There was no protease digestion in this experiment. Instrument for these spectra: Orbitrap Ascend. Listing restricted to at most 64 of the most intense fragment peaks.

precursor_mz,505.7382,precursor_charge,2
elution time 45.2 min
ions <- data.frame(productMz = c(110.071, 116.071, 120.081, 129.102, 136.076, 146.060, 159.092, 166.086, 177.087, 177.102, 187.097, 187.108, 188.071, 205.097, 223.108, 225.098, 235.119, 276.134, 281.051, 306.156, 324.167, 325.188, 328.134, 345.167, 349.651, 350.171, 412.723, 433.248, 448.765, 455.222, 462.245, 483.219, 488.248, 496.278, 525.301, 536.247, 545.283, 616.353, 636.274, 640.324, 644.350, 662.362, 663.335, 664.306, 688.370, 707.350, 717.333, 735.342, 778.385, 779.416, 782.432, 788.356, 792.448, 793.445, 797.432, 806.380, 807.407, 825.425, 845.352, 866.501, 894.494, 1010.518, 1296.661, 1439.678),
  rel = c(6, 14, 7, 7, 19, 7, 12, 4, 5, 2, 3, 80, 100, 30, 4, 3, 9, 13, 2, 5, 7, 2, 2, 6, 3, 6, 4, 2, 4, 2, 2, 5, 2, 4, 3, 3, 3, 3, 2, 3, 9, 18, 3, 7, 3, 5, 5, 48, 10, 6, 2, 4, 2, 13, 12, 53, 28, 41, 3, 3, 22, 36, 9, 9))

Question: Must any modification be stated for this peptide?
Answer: Nope.

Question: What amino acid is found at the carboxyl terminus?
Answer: That is tryptophan (W).

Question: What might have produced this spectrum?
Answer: VSHPDAGAAW (99%)

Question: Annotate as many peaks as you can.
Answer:
110.071	imm. H
159.092	imm. W
187.108	b2
205.097	y1
276.134	y2
306.156	b3-H2O
324.167	b3
483.219	PDAGAA internal
536.247	b5
664.306	b7
707.350	a8
717.333	b8-H2O
735.342	b8
778.385	a9
806.380	b9

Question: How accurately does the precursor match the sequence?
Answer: +0.1 ppm, based on a calculated m/z of 505.7381.

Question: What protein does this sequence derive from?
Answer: Alpha-N-acetylglucosaminidase (NAGLU, P54802), residues 485 to 494.

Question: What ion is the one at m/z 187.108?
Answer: The peak at m/z 187.108 belongs to b2, i.e. the first 2 residues (VS), charge 1+.

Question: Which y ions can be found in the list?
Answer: y1 and y2.